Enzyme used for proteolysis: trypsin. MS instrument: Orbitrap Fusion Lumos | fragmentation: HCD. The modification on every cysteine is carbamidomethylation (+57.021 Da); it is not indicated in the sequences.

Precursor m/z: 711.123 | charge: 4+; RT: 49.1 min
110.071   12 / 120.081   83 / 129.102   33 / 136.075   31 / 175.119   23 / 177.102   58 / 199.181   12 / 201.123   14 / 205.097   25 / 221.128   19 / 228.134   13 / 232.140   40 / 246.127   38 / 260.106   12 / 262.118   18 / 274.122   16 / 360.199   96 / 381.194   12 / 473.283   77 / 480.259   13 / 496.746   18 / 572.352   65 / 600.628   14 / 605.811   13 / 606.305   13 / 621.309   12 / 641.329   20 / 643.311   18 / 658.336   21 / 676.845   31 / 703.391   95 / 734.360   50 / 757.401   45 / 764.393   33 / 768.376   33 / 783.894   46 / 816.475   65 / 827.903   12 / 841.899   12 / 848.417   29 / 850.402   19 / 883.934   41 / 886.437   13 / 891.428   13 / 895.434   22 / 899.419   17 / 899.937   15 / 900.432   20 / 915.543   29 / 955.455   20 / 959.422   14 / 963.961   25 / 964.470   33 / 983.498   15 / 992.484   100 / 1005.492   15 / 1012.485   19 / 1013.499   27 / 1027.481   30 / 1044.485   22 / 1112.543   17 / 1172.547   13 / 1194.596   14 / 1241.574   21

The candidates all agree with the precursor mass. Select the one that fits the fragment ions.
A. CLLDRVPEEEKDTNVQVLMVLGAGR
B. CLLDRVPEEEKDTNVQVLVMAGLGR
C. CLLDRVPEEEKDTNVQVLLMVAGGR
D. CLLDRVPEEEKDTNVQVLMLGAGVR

(A)
b and y ion matches: 18 for A, 16 for B, 16 for C and 15 for D.

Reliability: high, 99%
Peak assignments: y1 175.119; VQ internal 228.134; y2 232.140; a2 246.127; b2 274.122; y4 360.199; y5 473.283; y6 572.352; b5 658.336; y7 703.391; b6 757.401; y8 816.475; b14++ 850.402; b15-NH3++ 891.428; b15++ 899.937; b15++ isotope 900.432; y9 915.543; b16-NH3++ 955.455; b16++ 963.961; b16++ isotope 964.470; b8 983.498; b17++ 1013.499; b9 1112.543; b10 1241.574